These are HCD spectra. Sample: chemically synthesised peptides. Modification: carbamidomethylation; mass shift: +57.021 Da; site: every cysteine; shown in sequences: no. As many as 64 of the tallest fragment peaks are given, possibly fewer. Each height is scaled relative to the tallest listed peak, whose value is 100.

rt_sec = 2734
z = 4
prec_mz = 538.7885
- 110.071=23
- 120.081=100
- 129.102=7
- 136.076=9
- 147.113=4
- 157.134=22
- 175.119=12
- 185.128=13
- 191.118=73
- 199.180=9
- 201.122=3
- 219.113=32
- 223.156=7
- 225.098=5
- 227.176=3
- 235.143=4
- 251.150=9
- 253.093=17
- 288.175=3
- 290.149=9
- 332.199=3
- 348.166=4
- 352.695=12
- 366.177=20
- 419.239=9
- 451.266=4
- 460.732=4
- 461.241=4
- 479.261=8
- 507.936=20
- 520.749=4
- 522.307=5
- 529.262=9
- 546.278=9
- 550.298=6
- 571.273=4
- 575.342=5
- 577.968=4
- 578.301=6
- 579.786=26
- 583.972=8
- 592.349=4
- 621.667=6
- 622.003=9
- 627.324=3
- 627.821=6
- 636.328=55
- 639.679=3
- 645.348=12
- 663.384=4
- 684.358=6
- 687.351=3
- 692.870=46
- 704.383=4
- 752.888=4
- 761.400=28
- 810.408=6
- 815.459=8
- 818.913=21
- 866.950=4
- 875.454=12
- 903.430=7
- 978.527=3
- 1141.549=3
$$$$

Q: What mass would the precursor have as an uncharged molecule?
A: 2151.125 Da [(m/z − 1.00728) × 4].

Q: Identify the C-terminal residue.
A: That is arginine (R).

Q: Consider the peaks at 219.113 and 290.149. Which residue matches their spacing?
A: gap=71.036; residue=alanine (A); residue mass=71.037

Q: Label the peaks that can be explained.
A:
| m/z | ion |
|---|---|
| 110.071 | immonium H |
| 120.081 | immonium F |
| 157.134 | int(AL-CO) |
| 175.119 | y1+ |
| 185.128 | int(AL) |
| 191.118 | a2+ |
| 199.180 | int(LL-CO) |
| 219.113 | b2+ |
| 223.156 | int(HL-CO) |
| 225.098 | int(HS) |
| 227.176 | int(LL) |
| 251.150 | int(HL) |
| 253.093 | int(DH) |
| 288.175 | y4++ |
| 290.149 | b3+ |
| 332.199 | int(FAL) |
| 352.695 | y5++ |
| 366.177 | int(LDH) |
| 419.239 | y3+ |
| 460.732 | y7++ |
| 479.261 | int(LLDH) |
| 507.936 | y12+++ |
| 520.749 | y8-NH3++ |
| 529.262 | y8++ |
| 546.278 | y13+++ |
| 571.273 | y9-NH3++ |
| 575.342 | y4+ |
| 579.786 | y9++ |
| 583.972 | y14+++ |
| 621.667 | y15+++ |
| 622.003 | y15+++ isotope |
| 627.324 | y10-H2O++ |
| 627.821 | y10-NH3++ |
| 636.328 | y10++ |
| 645.348 | y16+++ |
| 684.358 | y11-NH3++ |
| 687.351 | y5-NH3+ |
| 692.870 | y11++ |
| 704.383 | y5+ |
| 752.888 | y12-NH3++ |
| 761.400 | y12++ |
| 818.913 | y13++ |
| 875.454 | y14++ |
| 903.430 | y7-NH3+ |
| 1141.549 | y9-NH3+ |

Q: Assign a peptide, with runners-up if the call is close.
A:
- AFALLDHLITHSEERPFR (99%)

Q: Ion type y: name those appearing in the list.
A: y1, y3, y4, y5, y7, y8, y9, y10, y11, y12, y13, y14, y15 and y16.